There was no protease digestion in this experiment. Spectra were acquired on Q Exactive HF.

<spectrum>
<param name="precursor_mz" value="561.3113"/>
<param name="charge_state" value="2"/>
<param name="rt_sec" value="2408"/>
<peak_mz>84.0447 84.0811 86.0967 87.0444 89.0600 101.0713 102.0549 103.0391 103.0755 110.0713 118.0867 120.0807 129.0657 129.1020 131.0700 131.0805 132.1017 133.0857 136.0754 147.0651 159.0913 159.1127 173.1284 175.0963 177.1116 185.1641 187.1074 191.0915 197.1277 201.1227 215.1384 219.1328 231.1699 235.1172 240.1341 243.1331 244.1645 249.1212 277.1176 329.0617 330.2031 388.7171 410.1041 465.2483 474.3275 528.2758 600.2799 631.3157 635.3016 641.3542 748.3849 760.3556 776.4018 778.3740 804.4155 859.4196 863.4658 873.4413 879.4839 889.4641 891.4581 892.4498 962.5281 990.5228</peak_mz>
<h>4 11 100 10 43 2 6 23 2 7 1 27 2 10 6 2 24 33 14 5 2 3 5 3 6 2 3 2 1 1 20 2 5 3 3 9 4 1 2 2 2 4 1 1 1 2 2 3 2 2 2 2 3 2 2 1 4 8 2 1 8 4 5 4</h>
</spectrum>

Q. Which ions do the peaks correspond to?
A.
132.1017: y1 +L
231.1699: y2 +V
879.4839: y7
243.1331: b2 +LE
528.2758: b4 +ER
641.3542: b5 +L
804.4155: b6 +Y
891.4581: b7 +S
990.5228: b8 +V
873.4413: b7-H2O
215.1384: a2
962.5281: a8
159.1127: int(SV-CO)
187.1074: int(SV)
84.0447: imm. E-H2O
86.0967: imm. L/I
102.0549: imm. E
136.0754: imm. Y

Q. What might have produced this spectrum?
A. LEERLYSVL (confidence 0.98)

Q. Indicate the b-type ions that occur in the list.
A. b2, b4, b5, b6, b7 and b8.

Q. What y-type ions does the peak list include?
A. y1, y2 and y7.